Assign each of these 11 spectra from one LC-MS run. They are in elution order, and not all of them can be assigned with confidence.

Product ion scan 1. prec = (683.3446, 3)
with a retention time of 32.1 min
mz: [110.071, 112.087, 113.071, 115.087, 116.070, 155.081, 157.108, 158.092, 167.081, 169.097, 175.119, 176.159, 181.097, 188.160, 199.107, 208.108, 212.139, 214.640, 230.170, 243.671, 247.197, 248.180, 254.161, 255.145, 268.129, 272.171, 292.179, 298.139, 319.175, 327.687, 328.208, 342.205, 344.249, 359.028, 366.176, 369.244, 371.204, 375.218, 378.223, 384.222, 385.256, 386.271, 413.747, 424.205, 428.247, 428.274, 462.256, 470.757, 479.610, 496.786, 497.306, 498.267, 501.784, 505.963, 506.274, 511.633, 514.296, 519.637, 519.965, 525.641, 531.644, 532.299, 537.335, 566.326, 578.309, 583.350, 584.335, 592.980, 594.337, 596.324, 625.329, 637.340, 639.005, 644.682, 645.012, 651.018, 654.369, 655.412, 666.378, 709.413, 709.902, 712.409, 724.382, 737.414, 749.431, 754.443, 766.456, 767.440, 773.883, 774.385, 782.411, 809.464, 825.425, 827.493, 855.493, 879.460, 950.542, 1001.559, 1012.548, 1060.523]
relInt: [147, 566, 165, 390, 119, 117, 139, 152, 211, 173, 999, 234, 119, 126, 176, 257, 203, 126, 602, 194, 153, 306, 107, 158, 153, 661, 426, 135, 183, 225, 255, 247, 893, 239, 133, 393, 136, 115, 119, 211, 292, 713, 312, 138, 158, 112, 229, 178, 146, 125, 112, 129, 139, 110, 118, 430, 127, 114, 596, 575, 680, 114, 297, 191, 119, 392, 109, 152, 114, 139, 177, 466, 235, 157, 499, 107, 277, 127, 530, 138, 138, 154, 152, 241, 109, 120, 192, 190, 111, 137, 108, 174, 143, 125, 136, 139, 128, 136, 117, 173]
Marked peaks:
y1 +R 175.119
y2 +P 272.171
y3 +R 428.274
y3++ 214.640
y5 +PE 654.369
y5++ 327.687
y6++ +S 371.204
b1 +[+229.1629]-R 386.271
b4++ +PAE 342.205
b5 +A 754.443
b6 +T 855.493
b6++ 428.247
y1-H2O 157.108
y1-NH3 158.092
y2-H2O 254.161
y2-NH3 255.145
y5-NH3 637.340
y5-NH3++ 319.175
y7-NH3 825.425
b3-NH3 537.335
b4-NH3 666.378
b5-NH3 737.414
b8-H3PO4++ 506.274
a6 827.493
int. PAE 298.139
immonium R-NH3 112.087
whole tag 230.170
Best match: [+229.1629]-RPAEATS[+79.9663]SPTSPERPR [tentative, 50%]; [+229.1629]-RPAEATSS[+79.9663]PTSPERPR [tentative, 45%]

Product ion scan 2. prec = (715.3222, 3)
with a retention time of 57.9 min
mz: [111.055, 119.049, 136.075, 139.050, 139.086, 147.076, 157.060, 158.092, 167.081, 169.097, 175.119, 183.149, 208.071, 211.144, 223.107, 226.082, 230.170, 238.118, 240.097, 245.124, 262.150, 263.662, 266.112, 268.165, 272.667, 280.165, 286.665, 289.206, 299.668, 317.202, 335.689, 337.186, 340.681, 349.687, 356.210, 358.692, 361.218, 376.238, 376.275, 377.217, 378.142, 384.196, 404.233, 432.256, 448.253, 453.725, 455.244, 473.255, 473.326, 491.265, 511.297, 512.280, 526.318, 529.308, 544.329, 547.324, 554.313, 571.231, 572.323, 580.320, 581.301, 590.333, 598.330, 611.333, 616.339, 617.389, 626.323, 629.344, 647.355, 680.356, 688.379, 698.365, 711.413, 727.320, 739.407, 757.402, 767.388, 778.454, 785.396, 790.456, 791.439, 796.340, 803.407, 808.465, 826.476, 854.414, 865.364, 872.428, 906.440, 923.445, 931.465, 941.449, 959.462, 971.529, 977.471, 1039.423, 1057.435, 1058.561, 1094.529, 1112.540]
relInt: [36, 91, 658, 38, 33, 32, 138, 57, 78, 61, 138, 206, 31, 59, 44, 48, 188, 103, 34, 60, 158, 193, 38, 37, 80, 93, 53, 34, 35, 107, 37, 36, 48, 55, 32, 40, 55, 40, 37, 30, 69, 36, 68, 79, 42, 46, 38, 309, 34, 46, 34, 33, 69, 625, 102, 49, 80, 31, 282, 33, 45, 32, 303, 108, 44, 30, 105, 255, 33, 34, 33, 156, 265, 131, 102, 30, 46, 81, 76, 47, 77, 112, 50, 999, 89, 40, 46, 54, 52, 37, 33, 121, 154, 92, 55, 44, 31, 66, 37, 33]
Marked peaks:
y1 +R 175.119
y2 +S 262.150
y3 +V 361.218
y4 +A 432.256
y5 +P 529.308
y8 +PIS[+79.9663] 906.440
y8++ 453.725
b1 +[+229.1629]-S 317.202
b2 +S 404.233
b3 +S[+79.9663] 571.231
b5 +VG 727.320
y1-NH3 158.092
y2-NH3 245.124
y5-H2O 511.297
y5-NH3 512.280
y6-H3PO4 598.330
y6-H3PO4++ 299.668
y7-H3PO4 711.413
y7-H3PO4++ 356.210
y8-H3PO4 808.465
y9-H3PO4 971.529
y10-H3PO4 1058.561
b3-H3PO4 473.255
b4-H3PO4 572.323
b5-H3PO4 629.344
b6-H2O 796.340
b7-H3PO4 803.407
b9-H3PO4 977.471
b9-H2O 1057.435
a1 289.206
a2 376.238
int. PA 169.097
int. PI-CO 183.149
int. PI 211.144
int. PAV 268.165
int. PIS[+79.9663] 378.142
immonium Y 136.075
whole tag 230.170
Best match: [+229.1629]-SSS[+79.9663]VGSSSSYPIS[+79.9663]PAVSR [good, 85%]; [+229.1629]-SSSVGS[+79.9663]SSSYPIS[+79.9663]PAVSR [speculative, 5%]
Elemental formula: C81[13C]4H141N22[15N]O37P2
Calculated mass: 2142.9439 Da
Mass error: +0.4 ppm
Matched intensity: 61%

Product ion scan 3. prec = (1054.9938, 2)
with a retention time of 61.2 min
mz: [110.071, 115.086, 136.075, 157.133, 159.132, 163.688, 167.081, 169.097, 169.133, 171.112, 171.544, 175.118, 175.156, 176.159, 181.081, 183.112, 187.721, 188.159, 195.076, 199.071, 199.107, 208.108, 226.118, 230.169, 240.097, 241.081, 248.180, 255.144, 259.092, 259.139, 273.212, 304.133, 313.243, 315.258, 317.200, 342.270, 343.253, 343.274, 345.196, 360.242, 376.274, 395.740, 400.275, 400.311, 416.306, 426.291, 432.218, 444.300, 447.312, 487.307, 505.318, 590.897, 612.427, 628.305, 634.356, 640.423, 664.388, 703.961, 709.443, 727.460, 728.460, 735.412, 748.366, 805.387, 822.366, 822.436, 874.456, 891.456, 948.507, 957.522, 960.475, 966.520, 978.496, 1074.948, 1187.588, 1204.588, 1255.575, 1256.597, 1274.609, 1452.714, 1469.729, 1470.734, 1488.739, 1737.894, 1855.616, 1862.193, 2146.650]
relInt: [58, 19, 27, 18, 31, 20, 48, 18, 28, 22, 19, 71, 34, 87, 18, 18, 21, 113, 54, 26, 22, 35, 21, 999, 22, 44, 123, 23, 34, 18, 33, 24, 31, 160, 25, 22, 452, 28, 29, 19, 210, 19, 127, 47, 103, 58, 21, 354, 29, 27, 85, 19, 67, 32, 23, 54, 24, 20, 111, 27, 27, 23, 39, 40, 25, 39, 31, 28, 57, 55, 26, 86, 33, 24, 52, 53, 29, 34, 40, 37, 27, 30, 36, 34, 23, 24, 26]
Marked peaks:
y1 +K[+229.1629] 376.274
y2 +E 505.318
y3 +E 634.356
y4 +T 735.412
y5 +S 822.436
b1 +[+229.1629]-L 343.253
b2 +T 444.300
b4 +PV 640.423
y2-H2O 487.307
y6-H3PO4 891.456
y7-H3PO4 978.496
y9-H3PO4 1204.588
b2-H2O 426.291
b5-H3PO4 709.443
a1 315.258
a2 416.306
a4 612.427
whole tag 230.169
Best match: [+229.1629]-LTPVS[+79.9663]PESS[+79.9663]STEEK[+229.1629] [fair, 65%]; [+229.1629]-LTPVS[+79.9663]PES[+79.9663]SSTEEK[+229.1629] [speculative, 30%]

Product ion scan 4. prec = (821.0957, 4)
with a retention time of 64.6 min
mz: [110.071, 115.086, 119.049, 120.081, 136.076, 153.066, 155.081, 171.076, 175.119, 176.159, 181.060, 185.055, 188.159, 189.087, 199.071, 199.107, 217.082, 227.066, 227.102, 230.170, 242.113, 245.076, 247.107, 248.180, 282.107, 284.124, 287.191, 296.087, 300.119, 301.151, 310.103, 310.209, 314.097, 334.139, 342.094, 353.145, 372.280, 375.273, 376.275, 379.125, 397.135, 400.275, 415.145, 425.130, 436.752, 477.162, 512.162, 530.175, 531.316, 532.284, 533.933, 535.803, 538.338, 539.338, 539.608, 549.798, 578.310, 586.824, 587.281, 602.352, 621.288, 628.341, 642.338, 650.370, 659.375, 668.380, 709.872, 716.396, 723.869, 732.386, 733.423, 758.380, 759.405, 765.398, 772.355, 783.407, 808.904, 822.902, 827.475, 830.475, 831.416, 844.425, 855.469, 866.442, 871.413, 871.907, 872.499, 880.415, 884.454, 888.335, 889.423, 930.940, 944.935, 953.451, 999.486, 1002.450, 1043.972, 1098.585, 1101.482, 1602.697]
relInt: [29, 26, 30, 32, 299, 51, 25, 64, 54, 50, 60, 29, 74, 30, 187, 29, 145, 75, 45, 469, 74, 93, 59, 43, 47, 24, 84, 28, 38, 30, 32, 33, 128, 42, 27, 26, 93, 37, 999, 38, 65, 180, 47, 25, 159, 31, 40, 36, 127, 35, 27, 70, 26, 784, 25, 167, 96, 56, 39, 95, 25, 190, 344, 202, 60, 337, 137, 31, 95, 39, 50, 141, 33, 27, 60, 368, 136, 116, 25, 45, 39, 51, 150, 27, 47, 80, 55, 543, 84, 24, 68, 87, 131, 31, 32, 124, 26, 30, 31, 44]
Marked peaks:
y1 +K[+229.1629] 376.275
y2 +Y 539.338
y3 +E 668.380
y4 +D 783.407
y5 +T 884.454
y6 +D 999.486
b1 +[+229.1629]-G 287.191
b2 +L 400.275
b3 +M 531.316
b4 +A 602.352
b5 +G 659.375
b6 +G 716.396
b7 +R 872.499
b7++ 436.752
b9 +PE 1098.585
b9++ 549.798
b10++ +G 578.310
b11++ +Q 642.338
b12++ +Y 723.869
y3-H2O 650.370
y4-H2O 765.398
y5-H2O 866.442
b7-NH3 855.469
b13-H3PO4++ 758.380
b14-H3PO4++ 822.902
b15-H3PO4++ 880.415
b16-H3PO4++ 944.935
b17-H3PO4++ 1002.450
a2 372.280
int. DT-CO 189.087
int. DT-H2O 199.071
int. PE-CO 199.107
int. DT 217.082
int. ED-H2O 227.066
int. PE 227.102
int. ED 245.076
int. PEG 284.124
immonium Y 136.076
whole tag 230.170
Best match: [+229.1629]-GLMAGGRPEGQYS[+79.9663]EDEDT[+79.9663]DTDEYK[+229.1629] [firm, 98%]
Elemental formula: C125[13C]8H205N31[15N]2O57P2S
Calculated mass: 3280.3562 Da
Mass error: -0.8 ppm
Matched intensity: 70%

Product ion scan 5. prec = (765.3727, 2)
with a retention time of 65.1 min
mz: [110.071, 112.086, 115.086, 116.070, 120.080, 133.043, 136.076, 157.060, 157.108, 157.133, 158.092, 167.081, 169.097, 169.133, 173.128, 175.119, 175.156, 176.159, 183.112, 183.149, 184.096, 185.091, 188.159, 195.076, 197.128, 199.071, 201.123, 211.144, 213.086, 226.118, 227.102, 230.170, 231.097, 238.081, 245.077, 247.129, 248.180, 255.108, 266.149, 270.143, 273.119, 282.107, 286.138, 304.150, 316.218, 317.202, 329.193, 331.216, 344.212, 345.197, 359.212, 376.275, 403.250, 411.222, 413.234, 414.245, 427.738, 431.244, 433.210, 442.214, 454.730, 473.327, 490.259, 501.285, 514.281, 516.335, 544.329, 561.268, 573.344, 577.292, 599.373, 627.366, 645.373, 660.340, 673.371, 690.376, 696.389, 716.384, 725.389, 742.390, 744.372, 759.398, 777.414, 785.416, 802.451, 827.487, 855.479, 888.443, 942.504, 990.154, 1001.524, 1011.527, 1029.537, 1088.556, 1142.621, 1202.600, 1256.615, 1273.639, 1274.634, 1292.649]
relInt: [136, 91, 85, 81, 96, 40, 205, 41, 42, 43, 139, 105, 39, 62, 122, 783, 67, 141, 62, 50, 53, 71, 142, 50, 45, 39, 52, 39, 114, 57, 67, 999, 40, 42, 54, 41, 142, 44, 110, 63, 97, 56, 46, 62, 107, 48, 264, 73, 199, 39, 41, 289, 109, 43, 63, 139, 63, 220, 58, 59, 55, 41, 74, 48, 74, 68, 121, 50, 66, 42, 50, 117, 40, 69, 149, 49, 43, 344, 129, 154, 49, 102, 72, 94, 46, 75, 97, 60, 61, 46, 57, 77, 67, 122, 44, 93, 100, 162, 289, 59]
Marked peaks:
y1 +R 175.119
y4 +SID 490.259
y5 +S 577.292
y6 +I 690.376
b1 +[+229.1629]-N 344.212
b2 +S 431.244
b3 +L 544.329
b4 +E 673.371
y1-H2O 157.108
y1-NH3 158.092
y2-NH3 273.119
y7-H3PO4 759.398
y8-H3PO4 888.443
y9-H3PO4 1001.524
y10-H3PO4 1088.556
b2-H2O 413.234
b5-H3PO4 742.390
b6-H3PO4 855.479
b7-H3PO4 942.504
b8-H3PO4 1029.537
b9-H3PO4 1142.621
a1 316.218
a2 403.250
a3 516.335
a4 645.373
precursor-H3PO4++ 716.384
immonium R-NH3 112.086
whole tag 230.170
Best match: [+229.1629]-NSLES[+79.9663]ISSIDR [firm, 99%]
Elemental formula: C57[13C]4H106N16[15N]O26P
Calculated mass: 1528.7337 Da
Mass error: -1.9 ppm
Matched intensity: 44%

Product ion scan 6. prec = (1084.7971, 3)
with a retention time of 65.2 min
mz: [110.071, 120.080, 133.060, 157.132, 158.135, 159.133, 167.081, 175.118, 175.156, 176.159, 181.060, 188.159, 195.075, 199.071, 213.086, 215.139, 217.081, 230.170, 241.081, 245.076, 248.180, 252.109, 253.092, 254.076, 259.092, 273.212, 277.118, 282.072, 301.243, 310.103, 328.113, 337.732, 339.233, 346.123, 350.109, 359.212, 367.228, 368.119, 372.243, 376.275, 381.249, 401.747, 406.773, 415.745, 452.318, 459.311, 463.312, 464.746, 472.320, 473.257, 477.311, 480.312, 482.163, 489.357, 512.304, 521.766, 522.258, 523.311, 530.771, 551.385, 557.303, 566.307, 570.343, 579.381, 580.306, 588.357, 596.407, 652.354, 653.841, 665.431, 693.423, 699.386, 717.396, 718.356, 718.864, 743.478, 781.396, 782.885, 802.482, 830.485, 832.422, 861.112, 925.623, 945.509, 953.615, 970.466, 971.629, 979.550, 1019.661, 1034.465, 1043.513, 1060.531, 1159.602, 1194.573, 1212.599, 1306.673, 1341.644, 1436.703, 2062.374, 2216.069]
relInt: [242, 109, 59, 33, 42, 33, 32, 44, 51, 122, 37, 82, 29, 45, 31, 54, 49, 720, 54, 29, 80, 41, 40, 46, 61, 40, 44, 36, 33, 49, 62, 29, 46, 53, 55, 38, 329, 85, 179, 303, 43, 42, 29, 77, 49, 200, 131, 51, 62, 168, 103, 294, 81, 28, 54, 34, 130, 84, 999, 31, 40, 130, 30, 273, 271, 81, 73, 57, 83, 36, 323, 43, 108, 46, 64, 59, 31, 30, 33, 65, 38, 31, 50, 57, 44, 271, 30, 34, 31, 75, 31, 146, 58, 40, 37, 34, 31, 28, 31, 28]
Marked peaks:
y1 +K[+229.1629] 376.275
y2 +M[+15.9949] 523.311
y3 +E 652.354
y4 +E 781.396
b1 +[+229.1629]-H 367.228
b2 +I 480.312
b3 +V 579.381
b4 +N 693.423
b5 +H 830.485
b5++ 415.745
b6 +D 945.509
b6++ 473.257
b7 +D 1060.531
b7++ 530.771
b8 +V 1159.602
b8++ 580.306
b9 +F 1306.673
b9++ 653.841
b10++ +E 718.356
b11++ +E 782.885
y2-CH4SO 459.311
y3-CH4SO 588.357
y4-CH4SO 717.396
y5-CH4SO 832.422
b6-NH3++ 464.746
b7-NH3 1043.513
b7-H2O++ 521.766
b7-NH3++ 522.258
a1 339.233
a2 452.318
a3 551.385
a4 665.431
a5 802.482
int. ES-H2O 199.071
int. ES 217.081
int. EE-H2O 241.081
int. DE 245.076
int. NH 252.109
int. HD 253.092
int. EE 259.092
int. FE 277.118
int. EES-H2O 328.113
int. EES 346.123
int. HDD 368.119
int. NHDD 482.163
immonium H 110.071
immonium F 120.080
whole tag 230.170
b10++ isotope 718.864
Best match: [+229.1629]-HIVNHDDVFEESEELS[+79.9663]S[+79.9663]DEEM[+15.9949]K[+229.1629] [tentative, 45%]; [+229.1629]-HIVNHDDVFEES[+79.9663]EELS[+79.9663]SDEEM[+15.9949]K[+229.1629] [speculative, 30%]; [+229.1629]-HIVNHDDVFEES[+79.9663]EELSS[+79.9663]DEEM[+15.9949]K[+229.1629] [speculative, 25%]

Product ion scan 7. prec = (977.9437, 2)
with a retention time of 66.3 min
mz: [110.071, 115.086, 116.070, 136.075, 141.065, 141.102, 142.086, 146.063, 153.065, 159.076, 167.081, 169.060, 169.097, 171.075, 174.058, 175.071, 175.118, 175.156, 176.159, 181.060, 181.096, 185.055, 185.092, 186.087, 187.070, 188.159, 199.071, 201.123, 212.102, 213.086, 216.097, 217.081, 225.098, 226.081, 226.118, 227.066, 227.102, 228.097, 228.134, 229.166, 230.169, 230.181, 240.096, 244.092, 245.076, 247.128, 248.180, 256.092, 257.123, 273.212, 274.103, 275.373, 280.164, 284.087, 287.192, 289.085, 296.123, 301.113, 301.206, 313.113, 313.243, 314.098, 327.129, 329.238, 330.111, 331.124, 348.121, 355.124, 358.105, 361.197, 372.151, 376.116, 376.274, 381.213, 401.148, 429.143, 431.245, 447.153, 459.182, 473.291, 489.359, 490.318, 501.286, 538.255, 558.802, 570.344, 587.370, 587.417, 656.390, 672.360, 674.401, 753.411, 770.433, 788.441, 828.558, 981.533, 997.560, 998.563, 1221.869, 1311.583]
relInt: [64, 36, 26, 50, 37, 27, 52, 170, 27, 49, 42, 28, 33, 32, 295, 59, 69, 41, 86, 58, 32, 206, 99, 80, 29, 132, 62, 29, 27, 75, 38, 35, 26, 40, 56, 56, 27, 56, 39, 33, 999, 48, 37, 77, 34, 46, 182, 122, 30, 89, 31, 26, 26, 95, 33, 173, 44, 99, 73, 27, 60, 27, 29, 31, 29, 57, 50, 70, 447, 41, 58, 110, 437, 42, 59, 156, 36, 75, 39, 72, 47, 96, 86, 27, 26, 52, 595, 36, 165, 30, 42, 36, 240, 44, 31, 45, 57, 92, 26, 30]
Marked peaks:
y1 +K[+229.1629] 376.274
y2 +N 490.318
y3 +P 587.370
b1 +[+42.0106]-M 174.058
b2 +D 289.085
b3 +S 376.116
b4 +A 447.153
y2-NH3 473.291
y3-NH3 570.344
y4-H3PO4 656.390
y5-H3PO4 770.433
y7-H3PO4 997.560
b3-H2O 358.105
b4-H2O 429.143
a1 146.063
a3 348.121
int. SAG 216.097
int. DSA-H2O 256.092
int. AGQ 257.123
int. DSA 274.103
int. GQD 301.113
int. DSAG 331.124
int. AGQD 372.151
whole tag 230.169
Best match: [+42.0106]-MDSAGQDINLNS[+79.9663]PNK[+229.1629] [firm, 99%]
Elemental formula: C74[13C]4H129N21[15N]O32PS
Calculated mass: 1953.8706 Da
Mass error: +1.1 ppm
Matched intensity: 55%

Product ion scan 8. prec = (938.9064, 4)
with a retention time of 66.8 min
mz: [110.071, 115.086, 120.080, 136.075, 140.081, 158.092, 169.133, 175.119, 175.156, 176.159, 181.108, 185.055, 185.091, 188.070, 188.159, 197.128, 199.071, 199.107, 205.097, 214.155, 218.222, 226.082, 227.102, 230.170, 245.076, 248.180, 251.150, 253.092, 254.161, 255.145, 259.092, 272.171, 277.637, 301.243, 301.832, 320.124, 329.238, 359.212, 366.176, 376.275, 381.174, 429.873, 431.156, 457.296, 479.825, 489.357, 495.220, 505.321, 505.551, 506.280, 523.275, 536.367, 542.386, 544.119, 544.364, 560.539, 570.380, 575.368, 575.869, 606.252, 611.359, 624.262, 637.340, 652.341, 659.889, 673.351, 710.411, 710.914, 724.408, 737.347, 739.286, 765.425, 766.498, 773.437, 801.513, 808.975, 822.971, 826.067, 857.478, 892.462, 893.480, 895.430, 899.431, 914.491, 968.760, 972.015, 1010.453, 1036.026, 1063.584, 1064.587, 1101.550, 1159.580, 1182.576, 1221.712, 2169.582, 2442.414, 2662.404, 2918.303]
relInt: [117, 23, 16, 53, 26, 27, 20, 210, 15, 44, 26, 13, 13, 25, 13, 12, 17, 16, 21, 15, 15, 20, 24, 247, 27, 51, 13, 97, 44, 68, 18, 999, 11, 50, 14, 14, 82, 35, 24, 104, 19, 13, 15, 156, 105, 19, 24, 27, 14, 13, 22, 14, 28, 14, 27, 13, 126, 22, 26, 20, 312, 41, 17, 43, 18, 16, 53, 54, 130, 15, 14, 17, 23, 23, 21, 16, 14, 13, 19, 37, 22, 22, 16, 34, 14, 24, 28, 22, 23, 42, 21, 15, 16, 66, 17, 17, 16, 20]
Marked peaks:
y1 +R 175.119
y2 +P 272.171
y5 +IHD 637.340
y7 +EE 895.430
y8 +D 1010.453
b1 +[+229.1629]-V 329.238
b2 +Q 457.296
b3 +I 570.380
b5 +PV 766.498
b7++ +SR 505.321
b9 +PD 1221.712
b9++ 611.359
b10++ +P 659.889
b11++ +E 724.408
y1-NH3 158.092
y2-H2O 254.161
y2-NH3 255.145
b15-H3PO4++ 914.491
b17-H3PO4++ 1036.026
a1 301.243
a3 542.386
int. PV-CO 169.133
int. PV 197.128
int. PE-CO 199.107
int. PE 227.102
int. ED 245.076
int. IH 251.150
int. HD 253.092
int. EE 259.092
int. IHD 366.176
int. EIHD 495.220
int. PVSRPD 652.341
immonium H 110.071
immonium Y 136.075
whole tag 230.170
Best match: [+229.1629]-VQIPVSRPDPEPVS[+79.9663]DNEEDSY[+79.9663]DEEIHDPR [tentative, 60%]; [+229.1629]-VQIPVSRPDPEPVS[+79.9663]DNEEDS[+79.9663]YDEEIHDPR [speculative, 35%]

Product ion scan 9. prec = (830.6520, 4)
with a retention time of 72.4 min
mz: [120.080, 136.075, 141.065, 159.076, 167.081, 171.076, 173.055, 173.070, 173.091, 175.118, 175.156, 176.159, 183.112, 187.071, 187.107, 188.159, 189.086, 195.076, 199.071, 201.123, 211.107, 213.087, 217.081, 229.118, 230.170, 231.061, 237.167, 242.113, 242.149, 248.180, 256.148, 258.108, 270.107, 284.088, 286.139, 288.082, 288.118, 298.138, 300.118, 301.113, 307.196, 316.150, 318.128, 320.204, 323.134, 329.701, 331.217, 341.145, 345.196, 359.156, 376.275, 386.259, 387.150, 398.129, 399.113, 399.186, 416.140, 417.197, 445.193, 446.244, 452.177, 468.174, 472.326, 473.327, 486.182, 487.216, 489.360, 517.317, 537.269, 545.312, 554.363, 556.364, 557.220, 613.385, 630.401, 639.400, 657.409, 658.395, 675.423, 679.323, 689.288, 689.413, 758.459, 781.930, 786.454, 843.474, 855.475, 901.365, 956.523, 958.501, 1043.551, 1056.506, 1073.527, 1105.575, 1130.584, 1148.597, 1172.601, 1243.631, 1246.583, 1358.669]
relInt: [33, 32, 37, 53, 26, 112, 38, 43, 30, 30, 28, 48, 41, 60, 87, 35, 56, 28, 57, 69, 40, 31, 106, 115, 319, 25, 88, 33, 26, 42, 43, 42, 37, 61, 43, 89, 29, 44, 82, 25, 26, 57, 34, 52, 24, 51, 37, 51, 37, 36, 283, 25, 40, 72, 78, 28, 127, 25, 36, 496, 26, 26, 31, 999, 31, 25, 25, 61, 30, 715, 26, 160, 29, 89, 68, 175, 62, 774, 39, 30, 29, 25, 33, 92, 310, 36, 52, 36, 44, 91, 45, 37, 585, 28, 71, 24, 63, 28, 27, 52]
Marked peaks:
y1 +K[+229.1629] 376.275
y2 +P 473.327
y2++ 237.167
y9 1246.583
b1 +[+229.1629]-T 331.217
b2 +D 446.244
b3 +V 545.312
b4 +I 658.395
b5 +Q 786.454
b6 +G 843.474
b7 +D 958.501
b8 +D 1073.527
b9 +V 1172.601
b10 +A 1243.631
b11 +D 1358.669
y3-H3PO4 556.364
y4-H3PO4 657.409
y9-H3PO4 1148.597
b8-NH3 1056.506
a3 517.317
a4 630.401
a5 758.459
int. AD-CO 159.076
int. TS-H2O 171.076
int. GD 173.055
int. AT 173.091
int. AD 187.071
int. VS 187.107
int. TS 189.086
int. SE-H2O 199.071
int. EV-CO 201.123
int. EV-H2O 211.107
int. SE 217.081
int. EV 229.118
int. DD 231.061
int. IQ 242.149
int. ADA 258.108
int. DAT-H2O 270.107
int. DVA 286.139
int. GDD 288.082
int. DAT 288.118
int. SEV-H2O 298.138
int. TSE-H2O 300.118
int. QGD 301.113
int. SEV 316.150
int. TSE 318.128
int. ADAT 359.156
int. GDDV 387.150
int. QGDD 416.140
int. TSEV 417.197
int. SEVE 445.193
whole tag 230.170
Best match: [+229.1629]-TDVIQGDDVADATSEVEVSSTSETT[+79.9663]PK[+229.1629] [fair, 75%]

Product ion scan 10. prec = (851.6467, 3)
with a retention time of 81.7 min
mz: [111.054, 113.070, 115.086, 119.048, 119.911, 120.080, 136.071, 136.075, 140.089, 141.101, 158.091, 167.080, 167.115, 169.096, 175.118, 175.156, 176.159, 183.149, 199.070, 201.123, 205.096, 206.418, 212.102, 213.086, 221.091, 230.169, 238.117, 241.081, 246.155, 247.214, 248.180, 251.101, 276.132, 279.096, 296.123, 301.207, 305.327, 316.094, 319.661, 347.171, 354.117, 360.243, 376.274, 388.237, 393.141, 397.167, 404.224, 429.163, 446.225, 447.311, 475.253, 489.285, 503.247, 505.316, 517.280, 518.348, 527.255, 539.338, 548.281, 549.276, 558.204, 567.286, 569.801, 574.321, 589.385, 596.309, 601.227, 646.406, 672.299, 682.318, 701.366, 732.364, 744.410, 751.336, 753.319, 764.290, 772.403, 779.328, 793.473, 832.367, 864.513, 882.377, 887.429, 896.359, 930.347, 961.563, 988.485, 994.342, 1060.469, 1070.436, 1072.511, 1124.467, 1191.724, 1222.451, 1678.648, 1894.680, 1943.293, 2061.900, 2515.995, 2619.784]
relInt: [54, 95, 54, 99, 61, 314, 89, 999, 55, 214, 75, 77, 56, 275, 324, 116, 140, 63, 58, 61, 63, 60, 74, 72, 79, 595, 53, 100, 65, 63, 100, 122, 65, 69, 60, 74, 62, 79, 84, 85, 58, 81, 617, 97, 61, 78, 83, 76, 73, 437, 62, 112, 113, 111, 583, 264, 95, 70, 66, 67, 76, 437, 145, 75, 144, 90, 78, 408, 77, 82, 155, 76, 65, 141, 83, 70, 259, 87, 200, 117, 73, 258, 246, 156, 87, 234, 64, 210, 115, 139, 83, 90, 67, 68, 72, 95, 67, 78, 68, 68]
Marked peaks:
y1 +R 175.118
y2 +A 246.155
y4 +GT 404.224
y5 +Y 567.286
y6 +D 682.318
b1 +[+229.1629]-S[+79.9663] 397.167
b3 +M[+15.9949]G 601.227
b4 +Y 764.290
b6 +DD 994.342
b8 +LD 1222.451
y1-NH3 158.091
y5-H2O 549.276
y7-H3PO4 751.336
y8-H3PO4 882.377
y10-H3PO4 1070.436
b2-H3PO4 446.225
b3-H3PO4 503.247
b6-H3PO4 896.359
b6-CH4SO 930.347
b8-H3PO4 1124.467
immonium Y 136.075
whole tag 230.169
Best match: [+229.1629]-S[+79.9663]M[+15.9949]GYDDLDYGMMS[+79.9663]DYGTAR [firm, 99%]
Elemental formula: C97[13C]4H152N23[15N]O43P2S3
Calculated mass: 2551.9187 Da
Mass error: -0.2 ppm
Matched intensity: 31%

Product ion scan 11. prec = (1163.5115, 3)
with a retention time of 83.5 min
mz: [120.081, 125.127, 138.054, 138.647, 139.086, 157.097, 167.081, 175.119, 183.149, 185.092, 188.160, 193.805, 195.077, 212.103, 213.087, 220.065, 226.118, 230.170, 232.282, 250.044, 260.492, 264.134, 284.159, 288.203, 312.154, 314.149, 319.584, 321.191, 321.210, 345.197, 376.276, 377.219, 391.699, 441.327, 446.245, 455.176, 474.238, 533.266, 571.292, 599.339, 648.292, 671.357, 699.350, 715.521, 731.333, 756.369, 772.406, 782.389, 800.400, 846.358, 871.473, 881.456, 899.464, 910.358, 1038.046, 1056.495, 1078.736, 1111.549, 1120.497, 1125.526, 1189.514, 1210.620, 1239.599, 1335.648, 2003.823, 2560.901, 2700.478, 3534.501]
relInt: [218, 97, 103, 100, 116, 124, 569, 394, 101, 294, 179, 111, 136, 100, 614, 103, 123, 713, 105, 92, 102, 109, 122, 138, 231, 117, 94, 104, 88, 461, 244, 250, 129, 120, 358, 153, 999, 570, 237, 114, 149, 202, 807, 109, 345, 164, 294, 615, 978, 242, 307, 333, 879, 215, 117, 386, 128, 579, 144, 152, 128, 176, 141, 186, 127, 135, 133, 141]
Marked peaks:
y1 +R 175.119
y4 +TQE 533.266
y5 +D 648.292
y7 +DM[+15.9949] 910.358
y9 +PI 1120.497
b1 +[+229.1629]-D 345.197
b2 +E 474.238
b3 +P 571.292
b4 +Q 699.350
b5 +T 800.400
b6 +V 899.464
b8 +PD 1111.549
b9 +V 1210.620
y6-CH4SO 731.333
y7-CH4SO 846.358
y9-CH4SO 1056.495
y10-H3PO4 1189.514
b5-H2O 782.389
b6-H2O 881.456
a2 446.245
a4 671.357
a5 772.406
a6 871.473
int. PS-CO 157.097
int. PS-H2O 167.081
int. PS 185.092
int. PD 213.087
int. PQ 226.118
int. VPS 284.159
int. VPD 312.154
immonium F 120.081
whole tag 230.170
Best match: [+229.1629]-DEPQTVPDVPSFGES[+79.9663]PPLS[+79.9663]PIDM[+15.9949]DTQER [fair, 75%]; [+229.1629]-DEPQTVPDVPS[+79.9663]FGESPPLS[+79.9663]PIDM[+15.9949]DTQER [speculative, 25%]

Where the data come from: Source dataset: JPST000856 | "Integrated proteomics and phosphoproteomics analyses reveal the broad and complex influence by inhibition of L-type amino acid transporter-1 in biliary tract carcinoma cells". Sample from Homo sapiens. Recorded for this sample: strain: KKU-213; material: biliary tract cancer cells; extract: IMAC phosphopeptide enrichment. The proteins underwent trypsin digestion. The instrument used was Q Exactive.